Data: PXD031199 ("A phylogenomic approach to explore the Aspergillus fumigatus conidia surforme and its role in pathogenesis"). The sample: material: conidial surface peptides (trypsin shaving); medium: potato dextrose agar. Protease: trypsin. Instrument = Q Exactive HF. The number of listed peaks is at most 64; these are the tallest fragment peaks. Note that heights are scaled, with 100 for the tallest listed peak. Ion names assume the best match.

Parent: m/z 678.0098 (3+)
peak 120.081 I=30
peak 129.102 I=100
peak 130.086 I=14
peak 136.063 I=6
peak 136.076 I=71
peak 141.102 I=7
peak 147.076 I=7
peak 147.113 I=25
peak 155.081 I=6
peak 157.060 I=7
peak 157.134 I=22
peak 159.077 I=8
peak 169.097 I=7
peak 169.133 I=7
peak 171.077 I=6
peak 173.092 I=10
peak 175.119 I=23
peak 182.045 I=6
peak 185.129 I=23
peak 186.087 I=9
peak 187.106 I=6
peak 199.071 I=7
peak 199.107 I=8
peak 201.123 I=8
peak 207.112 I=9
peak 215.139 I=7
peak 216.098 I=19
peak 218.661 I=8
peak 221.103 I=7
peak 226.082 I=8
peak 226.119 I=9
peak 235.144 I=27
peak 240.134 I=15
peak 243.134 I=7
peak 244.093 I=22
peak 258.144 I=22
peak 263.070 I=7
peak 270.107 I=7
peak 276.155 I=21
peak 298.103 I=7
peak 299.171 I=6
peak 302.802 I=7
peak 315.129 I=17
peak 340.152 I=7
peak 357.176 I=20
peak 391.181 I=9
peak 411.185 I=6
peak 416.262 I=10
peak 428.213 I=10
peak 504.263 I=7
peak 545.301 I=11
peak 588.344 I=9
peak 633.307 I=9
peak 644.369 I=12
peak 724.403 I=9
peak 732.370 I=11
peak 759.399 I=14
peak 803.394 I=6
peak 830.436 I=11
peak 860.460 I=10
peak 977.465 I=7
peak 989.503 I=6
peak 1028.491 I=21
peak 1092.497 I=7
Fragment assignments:
* 147.113 = y1+
* 276.155 = y2+
* 391.181 = y3+
* 504.263 = y4+
* 633.307 = y5+
* 732.370 = y6+
* 860.460 = y7+
* 989.503 = y8+
* 185.129 = b2+
* 299.171 = b3+
* 428.213 = b4+
* 129.102 = y1-H2O+
* 130.086 = y1-NH3+
* 258.144 = y2-H2O+
* 411.185 = b4-NH3+
* 157.134 = a2+
* 315.129 = int ANE
* 357.176 = int NEL
Potential peptides:
  IANELASSQEEKVELDEK (prob. 99%)
PTMs: none; Intensity explained: 39%; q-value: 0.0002; Precursor neutral mass: 2031.008 Da